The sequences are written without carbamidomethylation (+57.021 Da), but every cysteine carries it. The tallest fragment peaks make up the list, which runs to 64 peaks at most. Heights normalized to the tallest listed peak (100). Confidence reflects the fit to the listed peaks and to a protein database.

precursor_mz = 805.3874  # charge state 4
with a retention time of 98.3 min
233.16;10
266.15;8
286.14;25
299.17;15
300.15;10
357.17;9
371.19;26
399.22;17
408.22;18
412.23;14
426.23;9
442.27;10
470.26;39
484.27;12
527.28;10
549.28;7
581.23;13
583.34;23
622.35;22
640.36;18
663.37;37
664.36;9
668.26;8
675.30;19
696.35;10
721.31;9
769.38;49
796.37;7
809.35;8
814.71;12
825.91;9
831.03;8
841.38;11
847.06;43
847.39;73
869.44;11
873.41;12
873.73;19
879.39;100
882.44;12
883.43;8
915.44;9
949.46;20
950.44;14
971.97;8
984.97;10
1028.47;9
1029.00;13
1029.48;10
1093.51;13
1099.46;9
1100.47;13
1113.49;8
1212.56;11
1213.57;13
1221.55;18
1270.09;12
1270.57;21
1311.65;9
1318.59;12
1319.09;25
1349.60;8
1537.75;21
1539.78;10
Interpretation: AIVDALPPPCESACSLPTDVDKWFHHQK
Match confidence: 0.99
Chemical formula: C143H216N38O43S2 | Error: -3.7 ppm | Cleavages seen: 14 of 27 | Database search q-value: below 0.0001 | Taxon: Cricetulus griseus | Precursor neutral mass: 3217.520 Da | Residues the ladder does not order: A1-D4, P9-S12, P17-K22, H26-K28
Ion assignments: [(286.14, "internal-VDA"), (300.15, "internal-DAL"), (399.22, "b4"), (412.23, "y3"), (442.27, "a5"), (470.26, "b5"), (549.28, "y4"), (583.34, "b6"), (696.35, "y5"), (769.38, "y12(2+)"), (814.71, "y20(3+)"), (825.91, "y13(2+)"), (847.06, "y21(3+)"), (847.39, "y21(3+) 13C"), (869.44, "y14(2+)"), (879.39, "y22(3+)"), (882.44, "y6"), (949.46, "y15(2+)"), (984.97, "y16(2+)"), (1212.56, "y20-H2O(2+)"), (1221.55, "y20(2+)"), (1270.09, "y21(2+)"), (1318.59, "y22(2+)"), (1319.09, "y22(2+) 13C"), (1537.75, "y12")]

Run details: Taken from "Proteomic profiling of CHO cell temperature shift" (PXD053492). Species: Cricetulus griseus. Recorded for this sample: strain: CHO-K1 (monoclonal antibody producing); material: cells; medium: SFM-II; treatment: 37 °C (no shift). Peptides were generated by digestion with trypsin. For these measurements the instrument was Orbitrap Eclipse and fragmentation was done by HCD.